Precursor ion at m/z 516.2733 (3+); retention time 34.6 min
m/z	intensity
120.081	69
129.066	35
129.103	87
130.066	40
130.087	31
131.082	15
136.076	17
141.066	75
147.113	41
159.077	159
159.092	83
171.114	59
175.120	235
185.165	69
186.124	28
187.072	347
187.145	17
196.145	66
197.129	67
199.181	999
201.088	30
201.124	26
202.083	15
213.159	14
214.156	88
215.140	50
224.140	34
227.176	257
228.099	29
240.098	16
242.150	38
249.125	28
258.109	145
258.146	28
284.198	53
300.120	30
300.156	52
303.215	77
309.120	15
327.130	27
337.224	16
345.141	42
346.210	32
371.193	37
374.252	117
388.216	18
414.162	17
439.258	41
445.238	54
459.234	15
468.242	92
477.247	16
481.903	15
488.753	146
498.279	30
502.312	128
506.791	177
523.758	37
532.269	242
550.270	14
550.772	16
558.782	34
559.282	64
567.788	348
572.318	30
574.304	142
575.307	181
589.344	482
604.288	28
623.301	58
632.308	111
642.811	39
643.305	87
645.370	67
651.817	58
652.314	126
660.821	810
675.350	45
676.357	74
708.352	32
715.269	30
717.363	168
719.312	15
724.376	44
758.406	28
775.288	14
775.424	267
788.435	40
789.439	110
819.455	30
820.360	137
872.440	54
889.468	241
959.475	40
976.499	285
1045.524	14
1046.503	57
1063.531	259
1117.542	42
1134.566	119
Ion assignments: y1 +R 175.120, y2 +K 303.215, y3 +A 374.252, y4 +Q 502.312, y5 +S 589.344, y6 +W 775.424, y6^2 388.216, y7 +N 889.468, y7^2 445.238, y8 +S 976.499, y8^2 488.753, y9 +S 1063.531, y9^2 532.269, y10 +A 1134.566, y10^2 567.788, y11^2 +E 632.308, y12^2 +G 660.821, y13^2 +L 717.363, b2 +LL 227.176, b3 +G 284.198, y5-NH3 572.318, y7-NH3 872.440, y8-NH3 959.475, y9-H2O 1045.524, y9-NH3 1046.503, y9-NH3^2 523.758, y10-NH3 1117.542, y10-H2O^2 558.782, y11-H2O^2 623.301, y12-H2O^2 651.817, y13-H2O^2 708.352, a2 199.181, int(AS-CO) 131.082, int(AS-H2O) 141.066, int(AS) 159.077, int(LG) 171.114, int(GE) 187.072, int(EA) 201.088, int(SN) 202.083, int(GEA-H2O) 240.098, int(GEA) 258.109, int(LGE) 300.156, int(GEAS) 345.141, int(LGEA) 371.193, imm W 159.092
First choice: LLGEASSNWSQAKR 0.99
Mass error: +5.2 ppm
Explained intensity: 72%
Observed mass: 1545.798 Da
Residues whose order the peaks leave open: none

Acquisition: The sample under study is from Homo sapiens. The peptides result from digestion with trypsin. The data were collected using HCD fragmentation.